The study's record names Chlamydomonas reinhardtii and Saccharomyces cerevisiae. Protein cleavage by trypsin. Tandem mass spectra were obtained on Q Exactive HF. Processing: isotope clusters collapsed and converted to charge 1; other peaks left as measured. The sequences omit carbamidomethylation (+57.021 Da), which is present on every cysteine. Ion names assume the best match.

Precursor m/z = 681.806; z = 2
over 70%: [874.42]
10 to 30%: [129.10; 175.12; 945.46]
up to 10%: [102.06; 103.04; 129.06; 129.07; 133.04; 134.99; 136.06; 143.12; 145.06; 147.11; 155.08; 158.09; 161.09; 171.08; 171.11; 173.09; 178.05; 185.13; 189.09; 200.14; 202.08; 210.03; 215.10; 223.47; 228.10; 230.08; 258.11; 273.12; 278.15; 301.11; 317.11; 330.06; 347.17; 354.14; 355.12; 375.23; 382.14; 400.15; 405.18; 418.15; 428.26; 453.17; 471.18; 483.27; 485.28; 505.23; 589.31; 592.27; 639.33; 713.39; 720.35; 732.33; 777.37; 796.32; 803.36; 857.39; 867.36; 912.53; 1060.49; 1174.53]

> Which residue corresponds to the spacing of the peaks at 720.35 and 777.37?
A gap of 57.02 fits glycine (G), residue mass 57.02.

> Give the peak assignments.
  874.42 y8
  945.46 y9
  175.12 y1
  777.37 y7
  161.09 a2
  189.09 b2
  317.11 internal SGGD
  1174.53 y12
  589.31 y5
  400.15 b5-H2O
  230.08 internal GGD
  228.10 b3-H2O
  471.18 b6-H2O
  171.08 b2-H2O
  857.39 y8-NH3
  720.35 y6
  301.11 internal GGDA
  158.09 y1-NH3
  145.06 internal SG
  155.08 internal PG
  1060.49 y10
  202.08 internal NS

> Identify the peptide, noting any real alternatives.
TSGGDAPGMNSNVR (confidence 99%)

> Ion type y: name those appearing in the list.
y1, y5, y6, y7, y8, y9, y10 and y12.

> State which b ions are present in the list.
b2.

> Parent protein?
ATP-dependent 6-phosphofructokinase subunit beta (PFK2, P16862, Saccharomyces cerevisiae), residues 203 to 216.

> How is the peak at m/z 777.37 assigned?
m/z 777.37 corresponds to y7, i.e. the last 7 residues (GMNSNVR), charge 1+.